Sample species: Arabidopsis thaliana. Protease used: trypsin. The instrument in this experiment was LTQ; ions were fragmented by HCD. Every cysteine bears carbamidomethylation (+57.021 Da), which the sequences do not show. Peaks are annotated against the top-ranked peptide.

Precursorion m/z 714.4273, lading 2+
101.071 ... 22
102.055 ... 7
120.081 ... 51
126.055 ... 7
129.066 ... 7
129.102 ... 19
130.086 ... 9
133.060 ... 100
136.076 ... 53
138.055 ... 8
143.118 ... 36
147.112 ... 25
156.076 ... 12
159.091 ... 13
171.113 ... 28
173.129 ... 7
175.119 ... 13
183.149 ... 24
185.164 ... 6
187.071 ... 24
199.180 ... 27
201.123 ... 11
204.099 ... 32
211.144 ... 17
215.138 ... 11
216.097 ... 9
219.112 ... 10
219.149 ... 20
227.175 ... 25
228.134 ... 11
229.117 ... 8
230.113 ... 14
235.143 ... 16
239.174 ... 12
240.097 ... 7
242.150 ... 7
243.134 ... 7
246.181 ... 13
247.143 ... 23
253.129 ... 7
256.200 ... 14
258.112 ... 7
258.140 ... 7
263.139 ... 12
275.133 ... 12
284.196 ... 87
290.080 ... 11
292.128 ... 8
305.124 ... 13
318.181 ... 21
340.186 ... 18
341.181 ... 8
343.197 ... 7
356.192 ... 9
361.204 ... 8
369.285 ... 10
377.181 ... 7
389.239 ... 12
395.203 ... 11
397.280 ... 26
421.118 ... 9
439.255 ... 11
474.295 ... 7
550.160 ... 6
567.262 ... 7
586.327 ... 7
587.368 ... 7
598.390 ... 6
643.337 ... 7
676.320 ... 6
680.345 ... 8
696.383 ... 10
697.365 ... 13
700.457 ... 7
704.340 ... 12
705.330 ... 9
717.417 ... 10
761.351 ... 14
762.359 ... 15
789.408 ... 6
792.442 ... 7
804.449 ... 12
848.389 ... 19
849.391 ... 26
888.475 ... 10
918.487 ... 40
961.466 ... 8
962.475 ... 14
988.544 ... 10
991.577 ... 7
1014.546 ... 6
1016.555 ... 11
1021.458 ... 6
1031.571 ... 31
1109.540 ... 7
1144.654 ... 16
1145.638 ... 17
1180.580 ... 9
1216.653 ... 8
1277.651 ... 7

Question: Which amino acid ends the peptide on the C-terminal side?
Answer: Lysine, written K.

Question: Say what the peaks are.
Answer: [(147.112, "y1 +K"), (389.239, "y3 +LE"), (717.417, "y6 +SQI"), (804.449, "y7 +S"), (918.487, "y8 +N"), (1031.571, "y9 +L"), (1144.654, "y10 +L"), (171.113, "b2 +GI"), (284.196, "b3 +I"), (397.280, "b4 +L"), (129.102, "y1-H2O"), (130.086, "y1-NH3"), (1014.546, "y9-NH3"), (143.118, "a2"), (256.200, "a3"), (369.285, "a4"), (101.071, "immonium Q"), (102.055, "immonium E")]

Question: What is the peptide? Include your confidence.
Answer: GIILLNSSQILEK
Confidence: confident
Other possibilities: none found